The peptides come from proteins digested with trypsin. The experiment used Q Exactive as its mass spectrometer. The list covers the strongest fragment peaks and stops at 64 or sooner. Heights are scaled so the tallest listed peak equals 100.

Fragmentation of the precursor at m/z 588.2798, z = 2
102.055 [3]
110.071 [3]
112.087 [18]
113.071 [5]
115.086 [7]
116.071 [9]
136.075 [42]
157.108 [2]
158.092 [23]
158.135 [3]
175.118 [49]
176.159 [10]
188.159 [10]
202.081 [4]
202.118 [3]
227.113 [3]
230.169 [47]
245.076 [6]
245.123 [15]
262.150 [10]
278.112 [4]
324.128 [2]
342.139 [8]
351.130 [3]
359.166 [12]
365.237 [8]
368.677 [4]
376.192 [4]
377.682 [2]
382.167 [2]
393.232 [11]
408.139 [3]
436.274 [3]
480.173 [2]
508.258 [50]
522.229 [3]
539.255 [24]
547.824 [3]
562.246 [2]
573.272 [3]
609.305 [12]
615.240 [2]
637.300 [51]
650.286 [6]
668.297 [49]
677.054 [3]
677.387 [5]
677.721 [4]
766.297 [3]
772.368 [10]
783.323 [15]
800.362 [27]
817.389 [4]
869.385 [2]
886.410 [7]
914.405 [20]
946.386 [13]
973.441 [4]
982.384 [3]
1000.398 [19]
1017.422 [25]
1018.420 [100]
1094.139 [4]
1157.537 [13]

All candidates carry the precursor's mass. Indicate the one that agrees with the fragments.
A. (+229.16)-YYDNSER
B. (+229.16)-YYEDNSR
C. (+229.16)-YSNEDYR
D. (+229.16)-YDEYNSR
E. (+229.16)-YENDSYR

Option: D; peptide: (+229.16)-YDEYNSR. Matched b and y ions by option: 3 for A, 7 for B, 3 for C, 11 for D and 3 for E.

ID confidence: confident
Interpreted peaks:
* 637.300 = b3
* 508.258 = b2
* 668.297 = y5
* 175.118 = y1
* 230.169 = tag ion
* 136.075 = Imm-Y
* 800.362 = b4
* 539.255 = y4
* 158.092 = y1-17
* 914.405 = b5
* 112.087 = Imm-R-17
* 245.123 = y2-17
* 783.323 = y6
* 359.166 = y3-17
* 609.305 = a3
* 393.232 = b1
* 262.150 = y2
* 772.368 = a4
* 365.237 = a1
* 886.410 = a5
* 650.286 = y5-18
* 245.076 = internal DE
* 278.112 = internal YN
* 202.081 = internal NS
* 376.192 = y3
* 522.229 = y4-17
* 408.139 = internal DEY
* 102.055 = Imm-E
* 766.297 = y6-17
* 157.108 = y1-18